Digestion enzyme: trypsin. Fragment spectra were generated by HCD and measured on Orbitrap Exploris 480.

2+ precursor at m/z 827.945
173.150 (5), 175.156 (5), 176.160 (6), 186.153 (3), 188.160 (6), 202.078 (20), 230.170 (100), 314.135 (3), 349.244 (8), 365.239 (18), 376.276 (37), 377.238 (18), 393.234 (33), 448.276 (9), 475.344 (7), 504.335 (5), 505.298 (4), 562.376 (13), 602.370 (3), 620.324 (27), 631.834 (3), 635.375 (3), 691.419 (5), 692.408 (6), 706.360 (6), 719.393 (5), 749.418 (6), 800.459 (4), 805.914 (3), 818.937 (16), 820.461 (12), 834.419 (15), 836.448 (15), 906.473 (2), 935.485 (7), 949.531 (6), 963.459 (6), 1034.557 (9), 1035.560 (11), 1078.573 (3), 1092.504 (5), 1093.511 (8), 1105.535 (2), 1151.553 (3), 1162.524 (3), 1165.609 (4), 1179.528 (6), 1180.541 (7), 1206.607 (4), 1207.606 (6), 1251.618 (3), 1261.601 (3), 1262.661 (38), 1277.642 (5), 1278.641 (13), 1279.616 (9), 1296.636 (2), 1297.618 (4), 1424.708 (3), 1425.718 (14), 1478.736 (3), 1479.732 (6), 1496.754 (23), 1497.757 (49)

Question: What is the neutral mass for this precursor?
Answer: 1653.875 Da, from (m/z − 1.00728) × 2.

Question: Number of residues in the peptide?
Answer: It contains 11 residues.

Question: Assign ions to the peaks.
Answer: y1 +K[TMT6plex] at 376.276, y2 +Q at 504.335, y3 +M at 635.375, y5 +GG at 749.418, y6 +S at 836.448, y7 +I at 949.531, y8 +E at 1078.573, y9 +S at 1165.609, y10 +P at 1262.661, y10(2+) at 631.834, b1 +[TMT6plex]-Y at 393.234, b4 +PSE at 706.360, b6 +IS at 906.473, b9 +GGM at 1151.553, b10 +Q at 1279.616, b10-H2O at 1261.601, a1 at 365.239, a10 at 1251.618, precursor-H2O(2+) at 818.937, internal-PSE at 314.135, cleaved tag at 230.170

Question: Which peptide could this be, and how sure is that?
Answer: {"[TMT6plex]-YPSEISGGMQK[TMT6plex]": "confident"}

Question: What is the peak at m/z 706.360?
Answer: The peak at m/z 706.360 is assigned to b4, which represents the first 4 residues (YPSE), charge 1+.